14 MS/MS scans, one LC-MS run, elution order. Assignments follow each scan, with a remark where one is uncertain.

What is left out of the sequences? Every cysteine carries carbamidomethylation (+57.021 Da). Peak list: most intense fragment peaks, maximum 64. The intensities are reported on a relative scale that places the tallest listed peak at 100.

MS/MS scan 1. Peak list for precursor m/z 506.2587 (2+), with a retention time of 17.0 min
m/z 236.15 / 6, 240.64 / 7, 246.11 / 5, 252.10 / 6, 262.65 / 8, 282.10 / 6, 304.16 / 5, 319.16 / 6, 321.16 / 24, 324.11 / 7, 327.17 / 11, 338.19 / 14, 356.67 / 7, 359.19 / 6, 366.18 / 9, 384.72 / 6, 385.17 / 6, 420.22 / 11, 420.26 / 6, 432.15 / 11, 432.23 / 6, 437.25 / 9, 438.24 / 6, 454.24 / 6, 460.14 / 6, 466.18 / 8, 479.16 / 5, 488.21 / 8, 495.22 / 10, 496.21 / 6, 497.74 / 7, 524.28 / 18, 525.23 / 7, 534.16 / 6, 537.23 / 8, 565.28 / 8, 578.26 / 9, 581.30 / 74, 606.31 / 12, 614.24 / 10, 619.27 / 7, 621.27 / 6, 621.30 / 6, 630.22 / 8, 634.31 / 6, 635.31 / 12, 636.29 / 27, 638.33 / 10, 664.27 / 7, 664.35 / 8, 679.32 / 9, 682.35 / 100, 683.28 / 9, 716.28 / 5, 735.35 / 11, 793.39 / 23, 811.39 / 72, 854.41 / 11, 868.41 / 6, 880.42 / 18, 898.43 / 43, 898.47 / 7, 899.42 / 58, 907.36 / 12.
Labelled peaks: y4^2 at 262.65, y2-17 at 321.16, y2 at 338.19, y3-17 at 420.22, y3 at 437.25, precursor-17^2 at 497.74, y4 at 524.28, y5 at 581.30, y6-18 at 664.35, y6 at 682.35, y7-18 at 793.39, y7 at 811.39, y8-18 at 880.42, y8 at 898.43
What it could be:
1) LSETGSVYR (99%)
Formula: C43H70N12O16; Precursor neutral mass: 1010.503 Da

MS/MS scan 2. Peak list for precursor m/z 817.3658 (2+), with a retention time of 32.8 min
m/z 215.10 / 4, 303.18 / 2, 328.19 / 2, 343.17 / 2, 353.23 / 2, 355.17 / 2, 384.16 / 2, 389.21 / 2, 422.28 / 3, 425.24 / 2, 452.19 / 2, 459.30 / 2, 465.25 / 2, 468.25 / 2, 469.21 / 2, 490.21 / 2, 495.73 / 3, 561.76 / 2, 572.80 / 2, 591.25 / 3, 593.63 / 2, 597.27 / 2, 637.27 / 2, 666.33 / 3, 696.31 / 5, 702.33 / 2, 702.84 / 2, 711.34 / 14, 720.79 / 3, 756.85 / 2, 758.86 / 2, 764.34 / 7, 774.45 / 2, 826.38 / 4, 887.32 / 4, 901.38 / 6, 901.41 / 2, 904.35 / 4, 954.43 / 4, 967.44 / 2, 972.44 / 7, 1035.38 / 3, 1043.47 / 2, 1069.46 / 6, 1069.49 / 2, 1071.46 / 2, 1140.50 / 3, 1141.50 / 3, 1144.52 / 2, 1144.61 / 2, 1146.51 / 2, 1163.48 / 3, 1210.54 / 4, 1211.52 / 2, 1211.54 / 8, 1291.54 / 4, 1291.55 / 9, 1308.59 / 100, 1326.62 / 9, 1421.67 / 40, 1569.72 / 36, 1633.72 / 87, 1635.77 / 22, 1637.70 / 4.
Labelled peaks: y2 at 303.18, b3 at 343.17, b4 at 490.21, b5 at 591.25, y11-18^2 at 637.27, y6 at 764.34, y7 at 901.38, y8-18 at 954.43, y8 at 972.44, y9 at 1043.47, y10 at 1144.52, y11 at 1291.55, y12-64 at 1326.62, precursor at 1633.72
What it could be:
1) GWVM(+15.99)TAAHCVDSQR (90%)
Formula: C67H104N22O22S2; Precursor neutral mass: 1632.717 Da

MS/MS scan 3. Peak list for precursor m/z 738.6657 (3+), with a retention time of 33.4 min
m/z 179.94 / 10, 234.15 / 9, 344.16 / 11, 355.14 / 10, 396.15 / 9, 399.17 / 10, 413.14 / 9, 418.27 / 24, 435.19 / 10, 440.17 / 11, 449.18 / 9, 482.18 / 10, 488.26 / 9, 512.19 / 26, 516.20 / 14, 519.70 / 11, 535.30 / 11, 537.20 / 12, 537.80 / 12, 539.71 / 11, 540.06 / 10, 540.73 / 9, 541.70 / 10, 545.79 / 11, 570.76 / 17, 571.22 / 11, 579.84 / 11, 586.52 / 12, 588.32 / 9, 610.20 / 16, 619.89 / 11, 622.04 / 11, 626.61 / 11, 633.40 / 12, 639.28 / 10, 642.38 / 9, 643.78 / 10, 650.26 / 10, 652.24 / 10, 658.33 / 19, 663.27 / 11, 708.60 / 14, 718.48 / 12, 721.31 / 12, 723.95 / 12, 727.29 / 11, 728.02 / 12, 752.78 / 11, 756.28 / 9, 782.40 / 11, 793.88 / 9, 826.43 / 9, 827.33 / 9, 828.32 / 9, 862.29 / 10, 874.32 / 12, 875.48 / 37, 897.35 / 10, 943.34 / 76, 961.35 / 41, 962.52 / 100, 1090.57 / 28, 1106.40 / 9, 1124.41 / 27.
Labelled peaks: y2 at 234.15, b6-18^2 at 355.14, y4 at 418.27, b4 at 512.19, y11^2 at 545.79, b6 at 727.29, b13^2 at 756.28, b7 at 874.32, y9 at 875.48, b8-64 at 897.35, b8-18 at 943.34, b8 at 961.35, y10 at 962.52, y11 at 1090.57, b9-18 at 1106.40, b9 at 1124.41
What it could be:
1) VDHCNTM(+15.99)SYQSGDATILASK (99%)
Formula: C90H144N26O35S2; Precursor neutral mass: 2212.975 Da

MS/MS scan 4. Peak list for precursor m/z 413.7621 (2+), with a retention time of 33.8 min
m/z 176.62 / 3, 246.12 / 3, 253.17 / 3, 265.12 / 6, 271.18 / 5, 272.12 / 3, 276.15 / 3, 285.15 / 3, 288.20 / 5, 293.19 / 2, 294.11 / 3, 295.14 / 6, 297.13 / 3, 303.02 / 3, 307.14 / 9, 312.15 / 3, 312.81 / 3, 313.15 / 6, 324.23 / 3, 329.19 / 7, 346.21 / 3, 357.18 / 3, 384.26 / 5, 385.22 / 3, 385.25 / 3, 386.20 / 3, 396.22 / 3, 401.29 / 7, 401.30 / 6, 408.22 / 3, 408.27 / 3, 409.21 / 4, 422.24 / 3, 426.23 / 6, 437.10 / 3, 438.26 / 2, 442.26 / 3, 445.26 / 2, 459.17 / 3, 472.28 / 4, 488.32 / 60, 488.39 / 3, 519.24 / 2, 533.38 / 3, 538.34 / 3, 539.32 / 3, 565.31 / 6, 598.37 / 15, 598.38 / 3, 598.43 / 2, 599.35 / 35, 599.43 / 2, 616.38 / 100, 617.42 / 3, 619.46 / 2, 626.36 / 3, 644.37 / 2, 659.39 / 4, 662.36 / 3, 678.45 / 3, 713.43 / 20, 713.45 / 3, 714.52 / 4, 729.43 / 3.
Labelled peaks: y2-17 at 271.18, y2 at 288.20, int. PQS-18 at 295.14, int. PQS at 313.15, y3-17 at 384.26, y3 at 401.29, b4-18 at 408.22, b4-17 at 409.21, b4 at 426.23, y4 at 488.32, b5 at 539.32, y5-18 at 598.37, y5-17 at 599.35, y5 at 616.38, y6 at 713.43
What it could be:
1) LPQSILR (90%)
Formula: C37H67N11O10; Precursor neutral mass: 825.510 Da

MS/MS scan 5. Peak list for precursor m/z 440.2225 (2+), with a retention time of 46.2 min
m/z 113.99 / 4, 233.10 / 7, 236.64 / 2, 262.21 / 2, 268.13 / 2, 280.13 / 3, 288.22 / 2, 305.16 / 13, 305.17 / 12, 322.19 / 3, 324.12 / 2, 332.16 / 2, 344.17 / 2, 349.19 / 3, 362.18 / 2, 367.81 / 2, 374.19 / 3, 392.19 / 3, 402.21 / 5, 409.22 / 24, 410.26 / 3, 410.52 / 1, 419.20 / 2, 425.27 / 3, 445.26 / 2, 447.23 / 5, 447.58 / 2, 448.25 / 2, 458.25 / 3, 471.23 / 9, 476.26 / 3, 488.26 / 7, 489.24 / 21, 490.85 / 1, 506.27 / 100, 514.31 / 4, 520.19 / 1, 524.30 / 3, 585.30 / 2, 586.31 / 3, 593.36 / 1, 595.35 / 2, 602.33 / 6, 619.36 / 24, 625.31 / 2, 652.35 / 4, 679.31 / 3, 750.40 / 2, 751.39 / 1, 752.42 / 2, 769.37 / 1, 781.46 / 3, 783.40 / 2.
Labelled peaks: a2 at 233.10, y2-17 at 305.16, y2 at 322.19, y3-17 at 392.19, y3 at 409.22, b4 at 471.23, y4-18 at 488.26, y4-17 at 489.24, y4 at 506.27, y5-17 at 602.33, y5 at 619.36, y6 at 750.40
What it could be:
1) EMLPSFR (90%)
Formula: C39H62N10O11S; Precursor neutral mass: 878.430 Da

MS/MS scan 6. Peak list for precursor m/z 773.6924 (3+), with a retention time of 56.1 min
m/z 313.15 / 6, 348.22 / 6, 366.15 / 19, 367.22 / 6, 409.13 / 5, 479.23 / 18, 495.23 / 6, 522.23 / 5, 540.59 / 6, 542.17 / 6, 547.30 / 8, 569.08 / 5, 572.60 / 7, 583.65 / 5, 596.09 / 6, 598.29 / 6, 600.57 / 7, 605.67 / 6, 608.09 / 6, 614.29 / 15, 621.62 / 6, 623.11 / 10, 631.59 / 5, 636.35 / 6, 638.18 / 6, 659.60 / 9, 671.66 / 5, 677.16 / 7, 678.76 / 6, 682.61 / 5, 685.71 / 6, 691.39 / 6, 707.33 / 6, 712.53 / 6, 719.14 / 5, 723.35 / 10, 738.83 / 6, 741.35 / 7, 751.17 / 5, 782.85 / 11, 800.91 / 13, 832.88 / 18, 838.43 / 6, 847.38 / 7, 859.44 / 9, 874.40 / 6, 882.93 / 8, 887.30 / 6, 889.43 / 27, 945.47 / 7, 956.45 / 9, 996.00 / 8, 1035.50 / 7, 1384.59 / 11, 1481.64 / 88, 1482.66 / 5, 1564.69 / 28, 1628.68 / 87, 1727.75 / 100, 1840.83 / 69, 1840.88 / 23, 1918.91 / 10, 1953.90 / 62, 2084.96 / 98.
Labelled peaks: b3 at 366.15, b4 at 479.23, y4 at 522.23, b6 at 691.39, b7 at 838.43, y12 at 1384.59, y13 at 1481.64, y14-64 at 1564.69, y14 at 1628.68, y15 at 1727.75, y16 at 1840.83, y17 at 1953.90, y18 at 2084.96
What it could be:
1) AYMLLVM(+15.99)PHEGSSLHDMESR (90%)
Formula: C98H155N27O32S3; Precursor neutral mass: 2318.055 Da

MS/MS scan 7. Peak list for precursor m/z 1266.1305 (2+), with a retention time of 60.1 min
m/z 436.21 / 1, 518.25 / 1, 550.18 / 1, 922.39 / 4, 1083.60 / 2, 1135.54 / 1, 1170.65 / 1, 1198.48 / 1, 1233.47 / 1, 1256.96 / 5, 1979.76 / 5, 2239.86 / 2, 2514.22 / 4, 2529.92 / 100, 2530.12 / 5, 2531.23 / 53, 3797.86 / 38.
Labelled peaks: y10 at 1083.60, y11 at 1170.65, precursor at 2531.23
What it could be:
1) AVSQM(+15.99)VEQMNQVSPQATEVTLPK (30%)
2) AVSQMVEQM(+15.99)NQVSPQATEVTLPK (30%)
The site of the modification is ambiguous.
Precursor neutral mass: 2530.246 Da

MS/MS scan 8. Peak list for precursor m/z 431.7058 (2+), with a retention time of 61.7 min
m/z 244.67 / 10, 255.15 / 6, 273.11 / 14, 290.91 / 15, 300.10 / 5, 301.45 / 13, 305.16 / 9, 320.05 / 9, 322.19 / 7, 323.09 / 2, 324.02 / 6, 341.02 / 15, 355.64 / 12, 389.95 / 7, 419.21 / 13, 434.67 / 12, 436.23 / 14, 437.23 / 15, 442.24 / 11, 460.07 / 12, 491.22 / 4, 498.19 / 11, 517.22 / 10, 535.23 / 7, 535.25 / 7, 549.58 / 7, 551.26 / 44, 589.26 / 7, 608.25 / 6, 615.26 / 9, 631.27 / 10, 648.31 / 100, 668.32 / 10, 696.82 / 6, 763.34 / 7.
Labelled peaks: y2-17 at 305.16, y2 at 322.19, y3-17 at 419.21, y3 at 436.23, y4 at 551.26, y5 at 648.31, y6 at 763.34
What it could be:
1) VDPDNFR (95%)
Formula: C37H55N11O13; Precursor neutral mass: 861.397 Da

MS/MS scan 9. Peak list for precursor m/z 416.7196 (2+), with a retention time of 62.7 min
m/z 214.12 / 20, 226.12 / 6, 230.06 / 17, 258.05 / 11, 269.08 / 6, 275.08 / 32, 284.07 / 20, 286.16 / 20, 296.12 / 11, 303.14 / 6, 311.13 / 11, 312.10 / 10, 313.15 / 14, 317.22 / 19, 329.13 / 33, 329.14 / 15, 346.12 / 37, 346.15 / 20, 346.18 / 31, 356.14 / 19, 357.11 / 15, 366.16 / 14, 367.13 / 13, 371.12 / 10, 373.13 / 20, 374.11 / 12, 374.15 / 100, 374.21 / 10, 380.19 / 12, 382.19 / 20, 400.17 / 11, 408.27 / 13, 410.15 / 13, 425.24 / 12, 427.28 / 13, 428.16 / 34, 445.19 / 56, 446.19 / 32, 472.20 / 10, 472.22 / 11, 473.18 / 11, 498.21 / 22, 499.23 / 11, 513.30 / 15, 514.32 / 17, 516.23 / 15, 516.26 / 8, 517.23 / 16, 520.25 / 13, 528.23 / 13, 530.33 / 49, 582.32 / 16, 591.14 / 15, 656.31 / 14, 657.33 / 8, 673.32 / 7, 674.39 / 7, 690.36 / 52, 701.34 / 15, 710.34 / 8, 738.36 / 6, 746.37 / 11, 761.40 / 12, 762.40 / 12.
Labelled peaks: a4 at 346.15, b4-18 at 356.14, b4 at 374.15, y5-17 at 513.30, y5 at 530.33, y6-17 at 673.32, y6 at 690.36, y7 at 761.40
What it could be:
1) AACALAQK (65%)
Precursor neutral mass: 831.425 Da

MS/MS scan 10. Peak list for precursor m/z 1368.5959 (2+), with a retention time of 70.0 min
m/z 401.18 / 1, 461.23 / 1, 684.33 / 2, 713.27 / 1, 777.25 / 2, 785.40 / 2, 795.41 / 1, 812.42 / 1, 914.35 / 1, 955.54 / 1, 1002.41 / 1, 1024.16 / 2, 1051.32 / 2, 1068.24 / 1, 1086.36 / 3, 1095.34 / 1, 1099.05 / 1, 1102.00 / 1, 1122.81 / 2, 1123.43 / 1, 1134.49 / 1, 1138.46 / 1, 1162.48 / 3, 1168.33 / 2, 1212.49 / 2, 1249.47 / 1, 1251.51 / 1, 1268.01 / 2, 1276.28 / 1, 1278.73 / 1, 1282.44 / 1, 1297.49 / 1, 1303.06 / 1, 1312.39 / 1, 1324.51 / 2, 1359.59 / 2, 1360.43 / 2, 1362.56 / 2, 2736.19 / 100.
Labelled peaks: y7 at 684.33, b7 at 812.42, y10 at 1002.41, y21^2 at 1138.46, y11 at 1162.48, precursor-18^2 at 1359.59, y13 at 1362.56, precursor at 2736.19
What it could be:
1) TVLFSTYSDTCVISCGCTGPDGNPK (90%)
Formula: C114H178N30O42S3; Precursor neutral mass: 2735.177 Da

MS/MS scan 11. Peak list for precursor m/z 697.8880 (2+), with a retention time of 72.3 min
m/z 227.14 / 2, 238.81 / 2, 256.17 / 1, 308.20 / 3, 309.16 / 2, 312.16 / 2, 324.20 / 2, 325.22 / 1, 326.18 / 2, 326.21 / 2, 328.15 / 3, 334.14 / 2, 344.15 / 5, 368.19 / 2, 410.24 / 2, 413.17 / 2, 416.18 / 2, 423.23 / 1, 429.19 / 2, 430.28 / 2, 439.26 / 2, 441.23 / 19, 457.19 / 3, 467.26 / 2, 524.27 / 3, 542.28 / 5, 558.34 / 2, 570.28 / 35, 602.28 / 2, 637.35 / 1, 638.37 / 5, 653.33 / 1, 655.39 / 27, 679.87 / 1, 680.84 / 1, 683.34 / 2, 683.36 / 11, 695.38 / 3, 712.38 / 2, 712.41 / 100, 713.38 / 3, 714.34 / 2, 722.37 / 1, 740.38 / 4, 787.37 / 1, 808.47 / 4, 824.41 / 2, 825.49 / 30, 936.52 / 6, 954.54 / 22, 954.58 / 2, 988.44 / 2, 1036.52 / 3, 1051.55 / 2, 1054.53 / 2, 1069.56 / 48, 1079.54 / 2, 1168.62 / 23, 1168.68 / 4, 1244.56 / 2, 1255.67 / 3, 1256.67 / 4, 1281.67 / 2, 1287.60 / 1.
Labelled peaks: y2-17 at 227.14, b3 at 256.17, b5 at 410.24, y5 at 558.34, y6-17 at 638.37, y6 at 655.39, b8 at 683.36, y7-17 at 695.38, y7 at 712.41, b9-18 at 722.37, b9 at 740.38, y14 at 1281.67
What it could be:
1) IAAGPATTGPGTRPK (30%)
Precursor neutral mass: 1393.761 Da

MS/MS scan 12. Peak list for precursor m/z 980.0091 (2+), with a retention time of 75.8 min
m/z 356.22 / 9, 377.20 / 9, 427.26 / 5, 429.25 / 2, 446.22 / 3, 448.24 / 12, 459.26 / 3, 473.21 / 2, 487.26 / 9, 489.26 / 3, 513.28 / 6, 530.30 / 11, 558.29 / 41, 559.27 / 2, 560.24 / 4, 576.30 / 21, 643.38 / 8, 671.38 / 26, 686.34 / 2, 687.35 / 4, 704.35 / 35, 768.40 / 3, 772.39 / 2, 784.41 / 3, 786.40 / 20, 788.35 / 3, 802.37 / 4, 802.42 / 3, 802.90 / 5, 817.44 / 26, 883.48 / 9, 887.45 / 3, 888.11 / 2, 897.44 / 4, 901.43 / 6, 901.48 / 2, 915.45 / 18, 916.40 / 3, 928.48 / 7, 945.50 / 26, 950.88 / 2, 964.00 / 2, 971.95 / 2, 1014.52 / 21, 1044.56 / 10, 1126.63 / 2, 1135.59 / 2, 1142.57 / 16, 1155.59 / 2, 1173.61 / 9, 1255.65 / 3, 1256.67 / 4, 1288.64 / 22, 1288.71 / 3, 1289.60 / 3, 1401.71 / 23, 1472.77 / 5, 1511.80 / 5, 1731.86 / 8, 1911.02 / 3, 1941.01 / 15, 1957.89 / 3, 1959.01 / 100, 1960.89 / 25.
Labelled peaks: b5 at 487.26, b6 at 558.29, y9^2 at 576.30, b7 at 671.38, y7-18 at 897.44, y7 at 915.45, b9 at 945.50, y8 at 1014.52, b10 at 1044.56, b11-17 at 1155.59, y10 at 1288.64, y11 at 1401.71, y12 at 1472.77, y15 at 1731.86, precursor at 1959.01
What it could be:
1) INTGTAIHHVQENHFIK (65%)
Precursor neutral mass: 1958.004 Da

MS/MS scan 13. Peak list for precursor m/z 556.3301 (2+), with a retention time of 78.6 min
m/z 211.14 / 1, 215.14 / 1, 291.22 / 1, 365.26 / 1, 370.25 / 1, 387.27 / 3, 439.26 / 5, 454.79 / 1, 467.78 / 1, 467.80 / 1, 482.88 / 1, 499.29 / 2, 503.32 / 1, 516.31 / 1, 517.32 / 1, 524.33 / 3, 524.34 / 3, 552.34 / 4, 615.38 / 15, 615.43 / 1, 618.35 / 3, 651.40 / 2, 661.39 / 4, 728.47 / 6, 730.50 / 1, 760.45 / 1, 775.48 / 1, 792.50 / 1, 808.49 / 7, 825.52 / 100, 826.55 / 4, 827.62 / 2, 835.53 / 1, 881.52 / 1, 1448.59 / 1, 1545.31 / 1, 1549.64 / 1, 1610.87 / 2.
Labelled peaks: int. LP at 211.14, y6 at 615.38, y7 at 728.47, y8-17 at 808.49, y8 at 825.52
What it could be:
1) (+42.01)-MLPLGAIINK (65%)
Precursor neutral mass: 1110.646 Da

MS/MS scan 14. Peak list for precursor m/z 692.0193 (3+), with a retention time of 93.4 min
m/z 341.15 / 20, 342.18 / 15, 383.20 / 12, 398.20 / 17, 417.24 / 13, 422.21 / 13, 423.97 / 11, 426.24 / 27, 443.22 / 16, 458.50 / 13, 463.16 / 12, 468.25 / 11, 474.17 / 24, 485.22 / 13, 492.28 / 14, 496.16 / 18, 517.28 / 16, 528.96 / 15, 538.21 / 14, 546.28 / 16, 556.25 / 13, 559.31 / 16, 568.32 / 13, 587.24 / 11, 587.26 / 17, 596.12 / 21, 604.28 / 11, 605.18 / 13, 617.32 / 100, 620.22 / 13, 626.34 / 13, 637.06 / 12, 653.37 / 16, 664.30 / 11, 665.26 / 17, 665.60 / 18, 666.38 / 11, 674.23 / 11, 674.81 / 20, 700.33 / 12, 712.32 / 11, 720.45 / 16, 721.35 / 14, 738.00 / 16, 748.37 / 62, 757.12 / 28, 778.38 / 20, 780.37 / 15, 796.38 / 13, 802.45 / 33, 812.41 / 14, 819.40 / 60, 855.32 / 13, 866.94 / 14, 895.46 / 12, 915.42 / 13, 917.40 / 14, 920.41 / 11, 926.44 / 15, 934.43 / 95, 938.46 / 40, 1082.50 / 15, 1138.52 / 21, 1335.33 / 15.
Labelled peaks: int. PGAD at 341.15, int. IGNG at 342.18, y3 at 417.24, int. AEEL at 443.22, y4 at 546.28, y5 at 617.32, y6 at 748.37, y7 at 819.40, y8-17 at 917.40, y8 at 934.43, y10 at 1138.52
What it could be:
1) VVPGADLIGNGFDAMAEELR (90%)
Formula: C90H144N24O30S; Precursor neutral mass: 2073.036 Da

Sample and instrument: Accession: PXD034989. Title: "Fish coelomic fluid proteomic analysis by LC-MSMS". Digestion enzyme: trypsin. For these measurements the instrument was timsTOF Pro.